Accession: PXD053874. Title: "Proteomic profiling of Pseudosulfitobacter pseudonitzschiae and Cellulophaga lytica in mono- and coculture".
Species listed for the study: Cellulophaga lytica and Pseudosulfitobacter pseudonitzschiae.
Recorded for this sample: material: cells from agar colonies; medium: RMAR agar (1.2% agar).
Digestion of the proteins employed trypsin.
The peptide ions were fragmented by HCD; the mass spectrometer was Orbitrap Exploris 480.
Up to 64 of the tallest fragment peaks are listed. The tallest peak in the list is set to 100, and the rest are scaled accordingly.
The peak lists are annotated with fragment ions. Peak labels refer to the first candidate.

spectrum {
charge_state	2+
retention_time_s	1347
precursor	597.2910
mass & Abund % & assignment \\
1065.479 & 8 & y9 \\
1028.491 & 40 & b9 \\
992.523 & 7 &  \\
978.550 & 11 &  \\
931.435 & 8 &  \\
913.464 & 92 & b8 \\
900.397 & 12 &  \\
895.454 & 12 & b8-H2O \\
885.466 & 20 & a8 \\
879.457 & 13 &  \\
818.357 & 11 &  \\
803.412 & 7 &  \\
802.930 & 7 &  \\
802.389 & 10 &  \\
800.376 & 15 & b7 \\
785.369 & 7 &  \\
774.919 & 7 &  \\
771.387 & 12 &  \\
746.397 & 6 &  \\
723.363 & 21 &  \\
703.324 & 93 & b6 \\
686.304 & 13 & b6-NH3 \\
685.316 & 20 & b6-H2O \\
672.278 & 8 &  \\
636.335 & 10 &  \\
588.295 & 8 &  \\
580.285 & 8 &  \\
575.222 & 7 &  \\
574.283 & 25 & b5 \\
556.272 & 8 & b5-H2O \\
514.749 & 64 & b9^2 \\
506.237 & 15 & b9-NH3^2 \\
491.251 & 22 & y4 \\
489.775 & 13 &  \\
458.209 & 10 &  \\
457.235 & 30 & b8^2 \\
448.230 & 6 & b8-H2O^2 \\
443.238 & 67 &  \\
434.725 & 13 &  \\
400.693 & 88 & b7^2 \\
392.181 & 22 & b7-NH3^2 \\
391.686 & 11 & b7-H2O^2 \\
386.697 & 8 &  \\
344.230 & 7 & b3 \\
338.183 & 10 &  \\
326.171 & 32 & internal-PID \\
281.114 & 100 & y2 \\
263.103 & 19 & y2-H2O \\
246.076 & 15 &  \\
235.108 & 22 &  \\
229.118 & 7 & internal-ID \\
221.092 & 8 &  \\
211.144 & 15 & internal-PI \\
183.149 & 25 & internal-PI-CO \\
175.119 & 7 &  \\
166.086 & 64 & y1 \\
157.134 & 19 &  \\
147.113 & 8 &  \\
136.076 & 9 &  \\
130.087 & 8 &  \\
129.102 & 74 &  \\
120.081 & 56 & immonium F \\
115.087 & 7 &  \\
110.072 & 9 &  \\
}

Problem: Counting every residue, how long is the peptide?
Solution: Length: 10 residues.

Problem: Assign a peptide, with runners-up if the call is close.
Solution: KSKDDEPIDF
How sure: 0.99
Next best: none found

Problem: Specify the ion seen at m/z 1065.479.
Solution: The peak at m/z 1065.479 is y9: the last 9 residues (SKDDEPIDF), charge 1+.

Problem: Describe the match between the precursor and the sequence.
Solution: The calculated m/z comes out at 597.2879, for an error of +5.2 ppm.

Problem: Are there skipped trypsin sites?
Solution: After K1 and K3; 2 in total.